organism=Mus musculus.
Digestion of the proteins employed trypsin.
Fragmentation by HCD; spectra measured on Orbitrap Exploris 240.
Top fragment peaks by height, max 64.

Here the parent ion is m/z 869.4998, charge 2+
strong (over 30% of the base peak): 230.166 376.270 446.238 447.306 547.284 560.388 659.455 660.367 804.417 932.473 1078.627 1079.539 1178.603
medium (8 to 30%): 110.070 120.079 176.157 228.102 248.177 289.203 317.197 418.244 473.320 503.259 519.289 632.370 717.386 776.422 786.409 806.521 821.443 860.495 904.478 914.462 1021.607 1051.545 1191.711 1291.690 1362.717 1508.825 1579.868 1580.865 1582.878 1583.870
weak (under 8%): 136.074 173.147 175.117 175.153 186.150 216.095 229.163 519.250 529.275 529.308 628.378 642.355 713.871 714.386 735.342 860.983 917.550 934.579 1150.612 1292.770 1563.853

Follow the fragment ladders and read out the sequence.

The precursor ion at m/z 869.4998 carries charge 2+, so its neutral mass is 1736.985 Da.

The y-ion series, read from the C-terminus, with a start of 19.018 (water plus a proton):
y1 376.270: +357.252 = K(+229.16)
y2 447.306: +71.036 = A
y3 560.388: +113.082 = L/I
y4 659.455: +99.067 = V
y5 806.521: +147.066 = F
y6 934.579: +128.058 = Q
y7 1021.607: +87.028 = S
y8 1078.627: +57.020 = G
y9 1191.711: +113.084 = L/I
Interval from the last y ion to the full peptide (MH+): 546.28 = possibly M + W, after taking off the terminal +229.16

Beginning at a proton (1.007), read the b ions from the N-terminus:
b1 317.197: +316.190 = S with the terminal +229.16
b2 446.238: +129.041 = E
b3 547.284: +101.046 = T
b4 660.367: +113.083 = L/I
b5 717.386: +57.019 = G
b6 804.417: +87.031 = S
b7 932.473: +128.056 = Q
b8 1079.539: +147.066 = F
b9 1178.603: +99.064 = V
b10 1291.690: +113.087 = L/I
b11 1362.717: +71.027 = A
The whole peptide (MH+ - H2O) lies 357.26 above the last b ion, matching K(+229.16)

Calculated mass 1737.008 Da; matched peptide (tmt)-SETLGSQFVLAK(tmt). The mass differences alone cannot distinguish L from I.

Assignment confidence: secure, 99%
Peak labels: 230.166 is tag ion, 1079.539 is b8, 932.473 is b7, 560.388 is y3, 547.284 is b3, 376.270 is y1, 447.306 is y2, 1178.603 is b9, 660.367 is b4, 446.238 is b2, 804.417 is b6, 659.455 is y4, 1078.627 is y8, 717.386 is b5, 1291.690 is b10, 904.478 is a7, 806.521 is y5, 1051.545 is a8, 418.244 is a2, 519.289 is a3, 632.370 is a4, 1362.717 is b11, 120.079 is imm(F), 317.197 is b1, 860.495 is precursor-H2O²⁺, 1191.711 is y9, 914.462 is b7-H2O, 1021.607 is y7, 786.409 is b6-H2O, 776.422 is a6, 289.203 is a1, 934.579 is y6, 1150.612 is a9, 642.355 is b4-H2O, 529.275 is b3-H2O, 216.095 is internal-SQ, 917.550 is y6-NH3, 860.983 is precursor-NH3²⁺